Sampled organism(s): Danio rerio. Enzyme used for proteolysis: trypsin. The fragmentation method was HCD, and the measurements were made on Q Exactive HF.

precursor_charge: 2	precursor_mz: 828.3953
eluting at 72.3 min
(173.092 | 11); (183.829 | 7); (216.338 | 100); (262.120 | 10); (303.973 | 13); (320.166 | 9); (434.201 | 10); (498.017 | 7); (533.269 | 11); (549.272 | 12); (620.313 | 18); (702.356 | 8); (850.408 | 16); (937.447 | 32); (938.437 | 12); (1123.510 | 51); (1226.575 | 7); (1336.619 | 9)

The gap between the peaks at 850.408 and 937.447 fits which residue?
The gap comes to 87.039. The residue that fits is serine (S), residue mass 87.032.

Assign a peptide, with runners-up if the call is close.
{"TAFNVWSTEAPNYR": 0.99}

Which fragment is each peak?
[(549.272, "y4+"), (620.313, "y5+"), (850.408, "y7+"), (937.447, "y8+"), (1123.510, "y9+"), (1336.619, "y11+"), (173.092, "b2+"), (434.201, "b4+"), (533.269, "b5+"), (262.120, "int FN")]

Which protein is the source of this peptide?
Protein bassoon isoform X1 (bsna, A0AC58GCG4), residues 582 to 595.